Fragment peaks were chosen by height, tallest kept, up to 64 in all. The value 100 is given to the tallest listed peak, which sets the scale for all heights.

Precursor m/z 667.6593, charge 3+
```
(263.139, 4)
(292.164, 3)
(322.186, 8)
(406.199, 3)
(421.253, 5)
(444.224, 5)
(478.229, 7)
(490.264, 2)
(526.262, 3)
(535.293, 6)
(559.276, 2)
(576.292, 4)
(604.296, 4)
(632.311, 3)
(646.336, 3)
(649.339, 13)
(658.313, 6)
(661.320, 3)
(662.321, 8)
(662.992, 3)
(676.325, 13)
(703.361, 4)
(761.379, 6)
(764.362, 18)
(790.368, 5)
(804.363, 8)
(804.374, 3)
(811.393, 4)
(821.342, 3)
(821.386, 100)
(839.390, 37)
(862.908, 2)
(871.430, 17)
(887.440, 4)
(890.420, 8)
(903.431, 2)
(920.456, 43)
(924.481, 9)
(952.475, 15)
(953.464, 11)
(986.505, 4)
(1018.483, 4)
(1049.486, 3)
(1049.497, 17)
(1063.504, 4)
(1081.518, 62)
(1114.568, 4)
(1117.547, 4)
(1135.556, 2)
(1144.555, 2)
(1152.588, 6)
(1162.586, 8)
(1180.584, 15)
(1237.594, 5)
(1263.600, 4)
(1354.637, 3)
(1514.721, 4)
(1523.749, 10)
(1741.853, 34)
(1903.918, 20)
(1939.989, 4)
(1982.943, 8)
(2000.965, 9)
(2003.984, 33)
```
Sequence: YKGEPTYLEVGDNNVFR, 99%
Molecular formula: C90H133N23O29 | Intensity explained: 66% | Backbone bonds with an ion: 12 of 16 | Source protein: Acyl-[acyl-carrier-protein]--UDP-N-acetylglucosamine O-acyltransferase (lpxA, B2ULY0) | Organism: Akkermansia muciniphila | Neutral mass: 1999.956 Da
Assigned peaks: {"821.386": "y(7)", "1081.518": "b(9)", "920.456": "y(8)", "839.390": "b(7)", "764.362": "y(6)", "1049.497": "y(9)", "952.475": "b(8)", "1180.584": "b(10)", "649.339": "y(5)", "676.325": "b(6)", "1523.749": "y(13)", "2000.965": "parent", "924.481": "a(8)", "322.186": "y(2)", "1162.586": "y(10)", "804.363": "y(7)-17", "478.229": "b(4)", "535.293": "y(4)", "658.313": "b(6)-18", "1152.588": "a(10)", "1237.594": "b(11)", "421.253": "y(3)", "811.393": "a(7)", "604.296": "internal-PTYLE", "703.361": "internal-PTYLEV", "1063.504": "b(9)-18", "292.164": "b(2)", "632.311": "y(5)-17", "406.199": "internal-YLE", "903.431": "y(8)-17"}

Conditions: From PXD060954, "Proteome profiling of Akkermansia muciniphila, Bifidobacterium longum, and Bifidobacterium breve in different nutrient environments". The material is from Akkermansia muciniphila ATCC BAA-835. Experimental condition: strain: ATCC BAA-835; treatment: monoculture; medium: BHI base medium; material: cell pellet; time: 24 h. Peptides were generated by digestion with trypsin. The data come from timsTOF Pro.